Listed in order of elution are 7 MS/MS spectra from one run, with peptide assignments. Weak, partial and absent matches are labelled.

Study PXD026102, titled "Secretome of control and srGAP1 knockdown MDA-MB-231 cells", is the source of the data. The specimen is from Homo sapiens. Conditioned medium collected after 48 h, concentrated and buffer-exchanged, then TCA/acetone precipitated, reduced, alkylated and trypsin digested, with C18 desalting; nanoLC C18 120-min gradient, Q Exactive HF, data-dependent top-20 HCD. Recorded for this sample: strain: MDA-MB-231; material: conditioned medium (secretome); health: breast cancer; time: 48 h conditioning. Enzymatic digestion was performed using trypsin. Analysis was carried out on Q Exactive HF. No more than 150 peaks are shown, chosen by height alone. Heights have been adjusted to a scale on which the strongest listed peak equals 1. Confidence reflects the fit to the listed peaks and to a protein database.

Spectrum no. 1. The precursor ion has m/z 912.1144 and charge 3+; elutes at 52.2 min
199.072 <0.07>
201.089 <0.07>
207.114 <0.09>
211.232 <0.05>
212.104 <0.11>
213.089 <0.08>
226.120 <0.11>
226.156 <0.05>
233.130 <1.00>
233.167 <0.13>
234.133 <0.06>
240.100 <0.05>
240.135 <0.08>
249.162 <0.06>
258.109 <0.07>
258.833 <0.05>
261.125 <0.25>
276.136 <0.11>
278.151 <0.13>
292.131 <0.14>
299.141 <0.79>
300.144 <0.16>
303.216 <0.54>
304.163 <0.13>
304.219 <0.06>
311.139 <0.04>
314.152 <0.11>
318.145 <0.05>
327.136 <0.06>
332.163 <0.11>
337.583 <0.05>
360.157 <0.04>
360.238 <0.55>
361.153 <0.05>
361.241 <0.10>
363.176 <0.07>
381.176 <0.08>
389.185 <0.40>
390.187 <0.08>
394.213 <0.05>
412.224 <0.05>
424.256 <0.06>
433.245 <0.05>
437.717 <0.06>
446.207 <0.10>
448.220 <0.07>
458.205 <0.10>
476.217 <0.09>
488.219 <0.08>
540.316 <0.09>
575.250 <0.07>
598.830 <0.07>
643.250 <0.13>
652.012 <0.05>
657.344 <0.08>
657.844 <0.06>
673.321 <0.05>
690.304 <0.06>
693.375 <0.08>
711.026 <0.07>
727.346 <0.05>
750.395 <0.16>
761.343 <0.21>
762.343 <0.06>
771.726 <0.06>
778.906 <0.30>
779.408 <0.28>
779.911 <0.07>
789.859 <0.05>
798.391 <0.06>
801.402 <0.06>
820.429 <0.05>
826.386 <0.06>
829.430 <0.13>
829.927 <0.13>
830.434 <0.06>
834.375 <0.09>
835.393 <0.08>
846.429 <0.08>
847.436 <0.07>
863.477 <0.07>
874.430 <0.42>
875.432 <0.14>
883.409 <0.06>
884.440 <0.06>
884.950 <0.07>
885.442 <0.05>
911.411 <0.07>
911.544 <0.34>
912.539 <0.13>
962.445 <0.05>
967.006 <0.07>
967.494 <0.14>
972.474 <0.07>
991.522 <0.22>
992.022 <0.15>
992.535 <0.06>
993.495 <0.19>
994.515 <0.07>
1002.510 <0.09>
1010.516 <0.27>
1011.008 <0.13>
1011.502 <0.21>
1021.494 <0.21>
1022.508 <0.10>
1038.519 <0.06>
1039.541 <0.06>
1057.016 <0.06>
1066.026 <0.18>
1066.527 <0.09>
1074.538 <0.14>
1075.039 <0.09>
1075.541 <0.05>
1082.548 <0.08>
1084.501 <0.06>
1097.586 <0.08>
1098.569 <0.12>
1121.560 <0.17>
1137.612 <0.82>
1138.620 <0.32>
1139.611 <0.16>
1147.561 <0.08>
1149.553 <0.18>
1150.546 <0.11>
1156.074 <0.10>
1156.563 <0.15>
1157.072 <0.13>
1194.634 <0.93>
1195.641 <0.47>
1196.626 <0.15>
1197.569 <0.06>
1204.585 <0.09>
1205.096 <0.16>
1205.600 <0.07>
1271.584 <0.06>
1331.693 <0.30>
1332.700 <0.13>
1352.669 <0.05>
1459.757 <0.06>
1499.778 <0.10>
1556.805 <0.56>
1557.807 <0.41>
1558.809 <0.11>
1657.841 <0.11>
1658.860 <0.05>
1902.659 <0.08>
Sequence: YYPYQSFQTPQHPSFLFQDK[Carbamidomethyl]R [tentative]; YYPYQSFQTPQHPSFLFQD[Carbamidomethyl]KR [doubtful]
The peaks do not settle the modification site.
Neutral mass: 2733.321 Da
Labelled peaks (best match):
m/z 360.24: y2
m/z 750.40: y5
m/z 863.48: y6
m/z 1097.59: y8
m/z 1194.63: y9
m/z 1331.69: y10
m/z 1459.76: y11
m/z 1556.81: y12
m/z 778.91: y12++
m/z 1657.84: y13
m/z 829.43: y13++
m/z 967.01: y15++
m/z 1010.52: y16++
m/z 1074.54: y17++
m/z 1156.07: y18++
m/z 327.14: b2
m/z 657.34: y10-H2O++
m/z 820.43: y13-H2O++
m/z 1066.03: y17-NH3++
m/z 1147.56: y18-NH3++
m/z 299.14: a2
m/z 314.15: int(PSF-H2O)
m/z 332.16: int(PSF)
m/z 389.19: int(PYQ)
m/z 476.22: int(PYQS)
m/z 300.14: a2 iso1
m/z 361.24: y2 iso1
m/z 390.19: int(PYQ) iso1
m/z 657.84: y10-H2O++ iso1
m/z 779.41: y12++ iso1
m/z 779.91: y12++ iso2
m/z 829.93: y13++ iso1
m/z 830.43: y13++ iso2
m/z 1066.53: y17-NH3++ iso1
m/z 1075.04: y17++ iso1
m/z 1075.54: y17++ iso2
m/z 1195.64: y9 iso1
m/z 1332.70: y10 iso1
m/z 1557.81: y12 iso1
m/z 1558.81: y12 iso2

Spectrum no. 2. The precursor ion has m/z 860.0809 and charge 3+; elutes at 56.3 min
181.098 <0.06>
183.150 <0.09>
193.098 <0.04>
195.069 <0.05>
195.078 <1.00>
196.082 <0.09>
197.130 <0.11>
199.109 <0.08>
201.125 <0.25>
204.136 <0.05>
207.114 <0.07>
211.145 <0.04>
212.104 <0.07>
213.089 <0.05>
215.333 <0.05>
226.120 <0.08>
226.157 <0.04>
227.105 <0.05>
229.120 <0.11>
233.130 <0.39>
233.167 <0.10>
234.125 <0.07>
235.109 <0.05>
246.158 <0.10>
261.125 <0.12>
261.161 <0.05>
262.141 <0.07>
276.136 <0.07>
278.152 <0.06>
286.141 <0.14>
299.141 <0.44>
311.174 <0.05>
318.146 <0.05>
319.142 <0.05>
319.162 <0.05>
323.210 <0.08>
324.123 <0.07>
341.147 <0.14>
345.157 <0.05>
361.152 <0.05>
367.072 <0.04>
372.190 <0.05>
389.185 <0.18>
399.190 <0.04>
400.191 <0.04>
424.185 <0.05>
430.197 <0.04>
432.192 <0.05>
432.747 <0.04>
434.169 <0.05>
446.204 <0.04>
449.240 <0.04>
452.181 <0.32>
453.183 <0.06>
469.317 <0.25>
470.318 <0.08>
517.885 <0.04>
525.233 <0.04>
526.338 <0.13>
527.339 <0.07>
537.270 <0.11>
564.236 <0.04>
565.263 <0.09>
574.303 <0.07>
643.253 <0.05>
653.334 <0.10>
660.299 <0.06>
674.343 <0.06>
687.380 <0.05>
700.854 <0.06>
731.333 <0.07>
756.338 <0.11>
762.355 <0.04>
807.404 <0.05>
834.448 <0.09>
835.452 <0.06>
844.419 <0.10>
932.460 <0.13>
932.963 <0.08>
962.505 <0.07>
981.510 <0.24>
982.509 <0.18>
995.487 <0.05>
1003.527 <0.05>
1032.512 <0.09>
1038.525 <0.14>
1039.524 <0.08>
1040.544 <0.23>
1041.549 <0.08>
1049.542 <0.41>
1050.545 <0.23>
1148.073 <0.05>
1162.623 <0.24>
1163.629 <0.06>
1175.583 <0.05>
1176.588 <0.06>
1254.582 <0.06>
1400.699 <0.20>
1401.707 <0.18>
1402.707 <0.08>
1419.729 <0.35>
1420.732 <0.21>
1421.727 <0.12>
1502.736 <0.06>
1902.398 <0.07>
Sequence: YYPYQSFQTPQH[Carbamidomethyl]PSFLFQDK [doubtful]
Neutral mass: 2577.221 Da
Labelled peaks:
m/z 262.14: y2
m/z 537.27: y4
m/z 981.51: y8
m/z 1175.58: y9
m/z 1400.70: y11
m/z 700.85: y11++
m/z 932.46: y15++
m/z 424.19: b3
m/z 372.19: y3-H2O
m/z 299.14: a2
m/z 932.96: y15++ iso1
m/z 982.51: y8 iso1
m/z 1176.59: y9 iso1
m/z 1401.71: y11 iso1
m/z 1402.71: y11 iso2

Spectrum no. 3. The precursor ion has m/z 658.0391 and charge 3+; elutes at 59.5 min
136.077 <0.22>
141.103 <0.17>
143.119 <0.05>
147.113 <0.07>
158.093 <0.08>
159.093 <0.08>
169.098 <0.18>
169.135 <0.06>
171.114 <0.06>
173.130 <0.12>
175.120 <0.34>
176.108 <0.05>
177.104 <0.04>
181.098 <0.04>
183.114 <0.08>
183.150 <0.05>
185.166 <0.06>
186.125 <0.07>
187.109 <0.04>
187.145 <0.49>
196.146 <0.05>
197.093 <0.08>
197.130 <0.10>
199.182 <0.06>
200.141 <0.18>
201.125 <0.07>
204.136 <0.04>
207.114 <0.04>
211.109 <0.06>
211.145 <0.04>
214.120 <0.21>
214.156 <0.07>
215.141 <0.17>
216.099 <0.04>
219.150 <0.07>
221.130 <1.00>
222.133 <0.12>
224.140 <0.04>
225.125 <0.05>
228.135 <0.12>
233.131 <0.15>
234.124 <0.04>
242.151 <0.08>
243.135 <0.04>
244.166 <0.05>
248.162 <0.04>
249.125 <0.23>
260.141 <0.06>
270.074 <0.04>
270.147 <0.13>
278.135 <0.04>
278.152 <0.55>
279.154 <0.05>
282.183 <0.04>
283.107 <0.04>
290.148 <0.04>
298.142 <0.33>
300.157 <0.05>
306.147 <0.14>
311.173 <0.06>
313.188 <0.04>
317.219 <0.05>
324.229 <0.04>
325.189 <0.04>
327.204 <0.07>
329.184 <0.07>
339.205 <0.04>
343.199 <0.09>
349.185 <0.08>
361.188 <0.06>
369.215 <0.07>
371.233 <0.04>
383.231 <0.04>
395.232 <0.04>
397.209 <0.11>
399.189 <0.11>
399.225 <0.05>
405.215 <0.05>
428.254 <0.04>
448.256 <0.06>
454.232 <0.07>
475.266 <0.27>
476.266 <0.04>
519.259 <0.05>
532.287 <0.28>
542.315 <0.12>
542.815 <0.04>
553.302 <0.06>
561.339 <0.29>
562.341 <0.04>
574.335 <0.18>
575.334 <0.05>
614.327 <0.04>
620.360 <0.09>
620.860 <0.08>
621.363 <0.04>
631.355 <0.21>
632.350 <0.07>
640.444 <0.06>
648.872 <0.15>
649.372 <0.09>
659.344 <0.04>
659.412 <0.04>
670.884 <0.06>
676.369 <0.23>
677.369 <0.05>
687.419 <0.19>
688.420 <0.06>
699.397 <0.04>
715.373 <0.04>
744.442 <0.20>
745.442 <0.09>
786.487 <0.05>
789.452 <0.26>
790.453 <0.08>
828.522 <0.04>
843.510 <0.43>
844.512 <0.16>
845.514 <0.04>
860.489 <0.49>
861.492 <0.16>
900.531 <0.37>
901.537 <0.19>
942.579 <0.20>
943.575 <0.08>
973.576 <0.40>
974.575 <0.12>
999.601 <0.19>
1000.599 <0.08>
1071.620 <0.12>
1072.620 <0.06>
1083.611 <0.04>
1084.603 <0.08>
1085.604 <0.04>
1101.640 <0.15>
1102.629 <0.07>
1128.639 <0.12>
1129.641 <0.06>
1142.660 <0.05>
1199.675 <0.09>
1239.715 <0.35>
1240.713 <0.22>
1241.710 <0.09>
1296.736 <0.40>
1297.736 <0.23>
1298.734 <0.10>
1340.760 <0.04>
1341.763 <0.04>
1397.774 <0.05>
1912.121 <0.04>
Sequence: [Carbamidomethyl]-TFVNITPAEVGVLVGKDR [tentative]
Neutral mass: 1971.095 Da
Labelled peaks:
m/z 175.12: y1
m/z 290.15: y2
m/z 475.27: y4
m/z 574.34: y5
m/z 687.42: y6
m/z 786.49: y7
m/z 843.51: y8
m/z 942.58: y9
m/z 1071.62: y10
m/z 1142.66: y11
m/z 1239.72: y12
m/z 620.36: y12++
m/z 1340.76: y13
m/z 670.88: y13++
m/z 306.15: b2
m/z 405.22: b3
m/z 519.26: b4
m/z 632.35: b5
m/z 158.09: y1-NH3
m/z 614.33: b5-H2O
m/z 278.15: a2
m/z 270.15: int(TPA)
m/z 298.14: int(PAE)
m/z 300.16: int(AEV)
m/z 311.17: int(NIT-H2O)
m/z 327.20: int(VNI)
m/z 329.18: int(NIT)
m/z 361.19: int(FVN)
m/z 383.23: int(ITPA)
m/z 397.21: int(PAEV)
m/z 399.19: int(TPAE)
m/z 428.25: int(VNIT)
m/z 454.23: int(PAEVG)
m/z 553.30: int(PAEVGV)
m/z 279.15: a2 iso1
m/z 476.27: y4 iso1
m/z 575.33: y5 iso1
m/z 620.86: y12++ iso1
m/z 621.36: y12++ iso2
m/z 688.42: y6 iso1
m/z 844.51: y8 iso1
m/z 845.51: y8 iso2
m/z 943.58: y9 iso1
m/z 1072.62: y10 iso1
m/z 1240.71: y12 iso1
m/z 1241.71: y12 iso2
m/z 1341.76: y13 iso1

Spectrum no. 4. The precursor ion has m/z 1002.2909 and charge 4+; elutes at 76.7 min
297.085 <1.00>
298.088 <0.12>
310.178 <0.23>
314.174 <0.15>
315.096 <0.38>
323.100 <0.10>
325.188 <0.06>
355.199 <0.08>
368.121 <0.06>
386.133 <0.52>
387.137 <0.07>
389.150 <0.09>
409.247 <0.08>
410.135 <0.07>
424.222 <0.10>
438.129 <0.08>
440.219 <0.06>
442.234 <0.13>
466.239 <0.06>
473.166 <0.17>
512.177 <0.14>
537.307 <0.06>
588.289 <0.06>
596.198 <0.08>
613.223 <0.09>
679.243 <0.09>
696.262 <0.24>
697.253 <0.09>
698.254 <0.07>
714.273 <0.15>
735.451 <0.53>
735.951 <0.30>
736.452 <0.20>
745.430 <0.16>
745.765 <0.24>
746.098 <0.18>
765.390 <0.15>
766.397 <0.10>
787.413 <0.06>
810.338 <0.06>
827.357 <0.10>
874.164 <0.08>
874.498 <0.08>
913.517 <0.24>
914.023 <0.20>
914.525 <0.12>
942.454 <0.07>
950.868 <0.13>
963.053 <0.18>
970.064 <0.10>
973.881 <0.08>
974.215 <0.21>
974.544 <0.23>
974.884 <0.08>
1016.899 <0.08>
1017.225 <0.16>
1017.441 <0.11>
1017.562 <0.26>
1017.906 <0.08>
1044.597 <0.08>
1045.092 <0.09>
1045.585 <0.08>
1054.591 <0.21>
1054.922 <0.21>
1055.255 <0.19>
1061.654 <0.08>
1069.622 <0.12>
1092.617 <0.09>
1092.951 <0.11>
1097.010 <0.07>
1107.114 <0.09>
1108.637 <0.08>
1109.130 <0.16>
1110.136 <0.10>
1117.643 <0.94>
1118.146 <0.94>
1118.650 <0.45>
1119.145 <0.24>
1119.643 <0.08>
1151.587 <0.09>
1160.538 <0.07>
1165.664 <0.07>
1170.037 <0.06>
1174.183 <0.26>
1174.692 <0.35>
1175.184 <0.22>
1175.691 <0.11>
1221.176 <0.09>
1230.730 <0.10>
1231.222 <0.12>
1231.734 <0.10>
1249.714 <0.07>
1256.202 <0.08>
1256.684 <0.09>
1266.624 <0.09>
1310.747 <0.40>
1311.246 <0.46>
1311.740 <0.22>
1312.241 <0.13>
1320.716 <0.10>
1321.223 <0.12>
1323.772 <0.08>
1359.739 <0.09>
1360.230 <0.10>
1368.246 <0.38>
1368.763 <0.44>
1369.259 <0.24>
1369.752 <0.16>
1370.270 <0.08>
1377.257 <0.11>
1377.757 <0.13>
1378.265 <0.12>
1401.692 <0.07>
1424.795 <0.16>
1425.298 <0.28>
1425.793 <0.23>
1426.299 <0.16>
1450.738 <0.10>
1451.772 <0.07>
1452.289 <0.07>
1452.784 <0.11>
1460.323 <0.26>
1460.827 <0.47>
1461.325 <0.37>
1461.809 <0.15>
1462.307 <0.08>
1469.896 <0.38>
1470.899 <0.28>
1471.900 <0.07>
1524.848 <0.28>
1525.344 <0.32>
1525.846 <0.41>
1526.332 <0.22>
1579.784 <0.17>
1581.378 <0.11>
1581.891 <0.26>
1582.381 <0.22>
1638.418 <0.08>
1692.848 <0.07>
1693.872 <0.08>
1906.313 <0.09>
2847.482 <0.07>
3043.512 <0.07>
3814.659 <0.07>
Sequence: [Formyl]-DGNASGTTLLEALDC[Carbamidomethyl]ILPPTRPTDKPLRLPLQDVYK [tentative]
Neutral mass: 4005.134 Da
Labelled peaks:
m/z 310.18: y2
m/z 409.25: y3
m/z 1469.90: y12
m/z 735.45: y12++
m/z 970.06: y16++
m/z 1117.64: y19++
m/z 745.43: y19+++
m/z 1174.18: y20++
m/z 1230.73: y21++
m/z 1310.75: y22++
m/z 874.16: y22+++
m/z 1368.25: y23++
m/z 1424.80: y24++
m/z 1460.32: y25++
m/z 973.88: y25+++
m/z 1524.85: y26++
m/z 1016.90: y26+++
m/z 1581.38: y27++
m/z 1054.59: y27+++
m/z 315.10: b3
m/z 386.13: b4
m/z 473.17: b5
m/z 1108.64: y19-H2O++
m/z 1109.13: y19-NH3++
m/z 1165.66: y20-NH3++
m/z 1359.74: y23-NH3++
m/z 297.09: b3-H2O
m/z 368.12: b4-H2O
m/z 512.18: b6-H2O
m/z 613.22: b7-H2O
m/z 714.27: b8-H2O
m/z 827.36: b9-H2O
m/z 314.17: int(LEA)
m/z 389.15: int(LDC[Carbamidomethyl])
m/z 442.23: int(PTDK)
m/z 298.09: b3-H2O iso1
m/z 387.14: b4 iso1
m/z 735.95: y12++ iso1
m/z 736.45: y12++ iso2
m/z 745.77: y19+++ iso1
m/z 746.10: y19+++ iso2
m/z 874.50: y22+++ iso1
m/z 974.22: y25+++ iso1
m/z 974.54: y25+++ iso2
m/z 974.88: y25+++ iso3
m/z 1017.23: y26+++ iso1
m/z 1017.56: y26+++ iso2
m/z 1017.91: y26+++ iso3
m/z 1054.92: y27+++ iso1
m/z 1055.26: y27+++ iso2
m/z 1118.15: y19++ iso1
m/z 1118.65: y19++ iso2
m/z 1119.15: y19++ iso3
m/z 1174.69: y20++ iso1
m/z 1175.18: y20++ iso2
m/z 1175.69: y20++ iso3
m/z 1231.22: y21++ iso1
m/z 1231.73: y21++ iso2
m/z 1311.25: y22++ iso1
m/z 1311.74: y22++ iso2
m/z 1312.24: y22++ iso3
m/z 1360.23: y23-NH3++ iso1
m/z 1425.30: y24++ iso1
m/z 1425.79: y24++ iso2
m/z 1426.30: y24++ iso3
m/z 1460.83: y25++ iso1
m/z 1461.33: y25++ iso2
m/z 1470.90: y12 iso1
m/z 1471.90: y12 iso2
m/z 1525.34: y26++ iso1
m/z 1525.85: y26++ iso2
m/z 1581.89: y27++ iso1
m/z 1582.38: y27++ iso2

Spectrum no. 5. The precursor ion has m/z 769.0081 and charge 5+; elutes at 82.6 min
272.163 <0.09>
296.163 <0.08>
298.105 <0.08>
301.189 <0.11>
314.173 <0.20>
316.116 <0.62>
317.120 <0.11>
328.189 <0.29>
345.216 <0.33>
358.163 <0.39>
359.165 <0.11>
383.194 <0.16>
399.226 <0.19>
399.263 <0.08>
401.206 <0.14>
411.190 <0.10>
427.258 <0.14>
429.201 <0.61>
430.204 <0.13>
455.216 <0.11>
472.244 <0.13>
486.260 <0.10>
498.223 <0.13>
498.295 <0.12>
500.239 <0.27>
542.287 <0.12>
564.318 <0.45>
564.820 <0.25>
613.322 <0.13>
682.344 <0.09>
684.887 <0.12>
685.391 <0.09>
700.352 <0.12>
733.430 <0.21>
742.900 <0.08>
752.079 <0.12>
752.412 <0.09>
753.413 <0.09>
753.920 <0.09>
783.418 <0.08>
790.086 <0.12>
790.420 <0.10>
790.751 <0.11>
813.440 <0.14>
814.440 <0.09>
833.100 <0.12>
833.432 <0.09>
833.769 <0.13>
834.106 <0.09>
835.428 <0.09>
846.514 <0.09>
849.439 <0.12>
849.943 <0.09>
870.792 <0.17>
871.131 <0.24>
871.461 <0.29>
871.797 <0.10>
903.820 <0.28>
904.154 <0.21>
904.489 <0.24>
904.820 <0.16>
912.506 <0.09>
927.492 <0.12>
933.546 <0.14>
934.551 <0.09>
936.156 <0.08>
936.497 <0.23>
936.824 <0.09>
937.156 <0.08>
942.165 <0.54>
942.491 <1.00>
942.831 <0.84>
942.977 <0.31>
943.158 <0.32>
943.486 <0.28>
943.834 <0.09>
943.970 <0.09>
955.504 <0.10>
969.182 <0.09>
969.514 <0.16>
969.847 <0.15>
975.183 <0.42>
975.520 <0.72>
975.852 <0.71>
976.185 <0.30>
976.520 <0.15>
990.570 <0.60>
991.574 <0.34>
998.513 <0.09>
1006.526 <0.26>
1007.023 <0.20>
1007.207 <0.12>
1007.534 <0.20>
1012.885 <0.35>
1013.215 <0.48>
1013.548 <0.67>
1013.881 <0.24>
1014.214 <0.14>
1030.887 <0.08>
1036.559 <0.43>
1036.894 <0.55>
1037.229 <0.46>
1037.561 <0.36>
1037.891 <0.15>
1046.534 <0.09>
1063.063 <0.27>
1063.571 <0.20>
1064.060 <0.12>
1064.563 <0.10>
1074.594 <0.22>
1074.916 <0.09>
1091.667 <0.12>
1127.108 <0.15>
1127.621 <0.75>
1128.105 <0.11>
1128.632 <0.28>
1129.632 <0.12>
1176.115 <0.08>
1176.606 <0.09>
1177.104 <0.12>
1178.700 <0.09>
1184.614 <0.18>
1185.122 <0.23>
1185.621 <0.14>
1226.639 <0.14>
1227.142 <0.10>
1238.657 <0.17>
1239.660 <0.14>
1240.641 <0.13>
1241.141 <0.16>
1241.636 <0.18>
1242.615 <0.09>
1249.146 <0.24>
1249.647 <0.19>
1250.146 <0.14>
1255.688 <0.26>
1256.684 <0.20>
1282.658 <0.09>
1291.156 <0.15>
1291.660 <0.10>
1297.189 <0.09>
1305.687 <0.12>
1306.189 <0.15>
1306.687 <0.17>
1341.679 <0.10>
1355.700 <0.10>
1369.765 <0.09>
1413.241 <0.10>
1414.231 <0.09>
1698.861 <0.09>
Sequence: no peptide assigned
Neutral mass: 3840.004 Da

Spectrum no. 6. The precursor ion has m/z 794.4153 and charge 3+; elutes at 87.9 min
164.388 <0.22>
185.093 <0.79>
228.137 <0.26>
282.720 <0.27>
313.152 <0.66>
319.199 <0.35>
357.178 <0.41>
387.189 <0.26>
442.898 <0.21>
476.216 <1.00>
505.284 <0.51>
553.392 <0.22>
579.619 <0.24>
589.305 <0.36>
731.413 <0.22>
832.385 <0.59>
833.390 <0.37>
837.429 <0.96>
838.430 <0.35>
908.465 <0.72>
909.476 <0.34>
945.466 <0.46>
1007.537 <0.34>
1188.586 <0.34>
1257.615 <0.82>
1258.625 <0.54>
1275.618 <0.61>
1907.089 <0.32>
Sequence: [Formyl]-GVQYLNEIKDSVVAGFQWATK [fairly confident]
Neutral mass: 2380.224 Da; Residues the ladder does not order: G1-V2, N6-E7, K9-D10, G15-Q17, A19-K21
Labelled peaks:
m/z 319.20: y3
m/z 505.28: y4
m/z 837.43: y7
m/z 908.47: y8
m/z 1007.54: y9
m/z 185.09: b2
m/z 313.15: b3
m/z 476.22: b4
m/z 589.31: b5
m/z 832.39: b7
m/z 945.47: b8
m/z 1188.59: b10
m/z 1275.62: b11
m/z 1257.62: b11-H2O
m/z 228.14: int(VQ)
m/z 357.18: int(LNE)
m/z 833.39: b7 iso1
m/z 838.43: y7 iso1
m/z 909.48: y8 iso1
m/z 1258.63: b11-H2O iso1

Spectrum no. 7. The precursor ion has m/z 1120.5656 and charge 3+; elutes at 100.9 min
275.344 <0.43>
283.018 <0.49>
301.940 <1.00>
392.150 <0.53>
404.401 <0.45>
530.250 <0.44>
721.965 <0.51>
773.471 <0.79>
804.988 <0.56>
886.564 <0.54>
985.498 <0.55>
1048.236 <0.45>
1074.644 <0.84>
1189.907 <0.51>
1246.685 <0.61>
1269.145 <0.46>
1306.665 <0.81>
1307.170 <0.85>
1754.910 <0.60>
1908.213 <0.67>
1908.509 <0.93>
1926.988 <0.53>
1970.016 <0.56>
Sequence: TAFDEAIAELDTLSEESYKD[Carbamidomethyl]STLIMQLLR [doubtful]
Neutral mass: 3358.675 Da
Labelled peaks:
m/z 773.47: y6
m/z 886.56: y7
m/z 1074.64: y9
m/z 1246.69: y10
m/z 1970.02: y16
m/z 985.50: y16++
m/z 1306.67: y22++
m/z 392.15: int(FDE)
m/z 1307.17: y22++ iso1